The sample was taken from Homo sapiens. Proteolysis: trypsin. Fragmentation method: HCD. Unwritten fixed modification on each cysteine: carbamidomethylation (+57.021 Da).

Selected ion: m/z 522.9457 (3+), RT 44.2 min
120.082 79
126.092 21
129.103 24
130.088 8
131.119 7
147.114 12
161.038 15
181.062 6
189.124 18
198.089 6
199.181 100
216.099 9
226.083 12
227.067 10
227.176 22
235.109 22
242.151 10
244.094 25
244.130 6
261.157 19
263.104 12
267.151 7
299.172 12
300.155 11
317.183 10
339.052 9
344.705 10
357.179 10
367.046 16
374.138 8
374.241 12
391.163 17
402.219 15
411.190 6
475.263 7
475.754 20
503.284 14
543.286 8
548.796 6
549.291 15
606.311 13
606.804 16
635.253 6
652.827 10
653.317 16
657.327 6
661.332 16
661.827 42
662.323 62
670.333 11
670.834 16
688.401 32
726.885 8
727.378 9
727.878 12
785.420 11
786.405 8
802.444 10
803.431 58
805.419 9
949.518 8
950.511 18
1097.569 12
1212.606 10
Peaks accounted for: y1 = 147.11; y2 = 261.16; y3 = 374.24; y4 = 503.28; y6 = 688.40; y6 2+ = 344.71; y7 = 803.43; y7 2+ = 402.22; y8 = 950.51; y8 2+ = 475.75; y9 = 1097.57; y9 2+ = 549.29; y10 = 1212.61; y10 2+ = 606.80; y11 2+ = 670.83; y12 2+ = 727.38; b2 = 227.18; y1-H2O = 129.10; y1-NH3 = 130.09; y2-NH3 = 244.13; y7-H2O = 785.42; y7-NH3 = 786.41; y11-H2O 2+ = 661.83; y11-NH3 2+ = 662.32; a2 = 199.18; internal QD-CO = 216.10; internal DF-CO = 235.11; internal LQ = 242.15; internal QD = 244.09; internal DF = 263.10; internal LQD = 357.18; internal QDF = 391.16; immonium F = 120.08; y12 2+ isotope = 727.88
Putative IDs:
  LLQDFFN(+0.98)GKELNK [0.99]
Chemical formula: C72H111N17O22
Monoisotopic mass: 1565.8090 Da
Cleavages seen: 11 of 12
Measured neutral mass: 1565.815 Da